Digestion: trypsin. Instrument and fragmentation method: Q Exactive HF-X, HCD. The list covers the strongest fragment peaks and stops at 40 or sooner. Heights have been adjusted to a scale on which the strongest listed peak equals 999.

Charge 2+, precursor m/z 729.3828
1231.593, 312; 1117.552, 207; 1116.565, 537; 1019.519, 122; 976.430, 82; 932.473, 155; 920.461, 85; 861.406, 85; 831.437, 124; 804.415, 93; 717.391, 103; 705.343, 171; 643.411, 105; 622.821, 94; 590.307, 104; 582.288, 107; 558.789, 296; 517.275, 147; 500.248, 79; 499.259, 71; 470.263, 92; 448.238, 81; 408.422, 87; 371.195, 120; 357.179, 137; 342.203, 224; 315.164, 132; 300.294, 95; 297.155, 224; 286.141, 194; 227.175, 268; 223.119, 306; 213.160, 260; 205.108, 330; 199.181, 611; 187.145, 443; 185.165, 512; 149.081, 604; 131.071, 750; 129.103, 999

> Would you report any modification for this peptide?
The answer is no.

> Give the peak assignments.
517.275 (y(4)); 717.391 (y(6)); 831.437 (y(7)); 932.473 (y(8)); 1019.519 (y(9)); 1116.565 (y(10)); 558.789 (y(10)(2+)); 1231.593 (y(11)); 227.175 (b(2)); 342.203 (b(3)); 129.103 (y(1)-18); 500.248 (y(4)-17); 199.181 (a(2)); 286.141 (PST internal)

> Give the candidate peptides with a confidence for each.
1. ILDPSTNSLQQNK - 99%